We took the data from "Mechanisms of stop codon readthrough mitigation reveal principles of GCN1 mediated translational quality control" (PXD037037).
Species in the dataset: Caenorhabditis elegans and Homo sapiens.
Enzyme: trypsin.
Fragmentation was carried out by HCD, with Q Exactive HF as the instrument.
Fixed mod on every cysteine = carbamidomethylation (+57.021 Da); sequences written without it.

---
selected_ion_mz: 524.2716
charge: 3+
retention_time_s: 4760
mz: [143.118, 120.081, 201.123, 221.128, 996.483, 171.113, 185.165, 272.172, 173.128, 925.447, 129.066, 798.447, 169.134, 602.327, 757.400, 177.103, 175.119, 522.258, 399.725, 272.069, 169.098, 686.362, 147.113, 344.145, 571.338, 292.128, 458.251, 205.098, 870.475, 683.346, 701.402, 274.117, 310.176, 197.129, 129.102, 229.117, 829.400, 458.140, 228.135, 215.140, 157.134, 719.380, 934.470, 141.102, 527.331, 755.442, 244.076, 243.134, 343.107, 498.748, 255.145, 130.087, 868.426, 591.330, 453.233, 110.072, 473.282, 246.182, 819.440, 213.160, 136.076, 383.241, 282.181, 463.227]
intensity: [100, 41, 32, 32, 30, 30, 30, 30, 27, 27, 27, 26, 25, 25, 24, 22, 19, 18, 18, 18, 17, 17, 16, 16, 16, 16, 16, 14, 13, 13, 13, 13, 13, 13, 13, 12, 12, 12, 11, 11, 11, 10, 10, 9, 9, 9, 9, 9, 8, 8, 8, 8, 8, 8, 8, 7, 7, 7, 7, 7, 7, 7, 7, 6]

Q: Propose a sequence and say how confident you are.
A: {"GLGFSIAGGQGNEHVK": "very strong, 99%"}

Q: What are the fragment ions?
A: 110.072 (imm. H); 120.081 (imm. F); 129.102 (y1-18); 130.087 (y1-17); 143.118 (a2); 147.113 (y1); 171.113 (b2); 228.135 (b3); 246.182 (y2); 274.117 (internal GFS-18); 292.128 (internal GFS); 383.241 (y3); 463.227 (y9^2); 498.748 (y10^2); 683.346 (y6); 757.400 (y15^2); 868.426 (y8); 925.447 (y9); 996.483 (y10)
Another precursor seems to contribute: IDDIVM[Oxidation]AVR, charge 2, m/z 524.28; its peaks: 175.119 (y1); 229.117 (b2); 344.145 (b3); 591.330 (y5); 819.440 (y7); 934.470 (y8)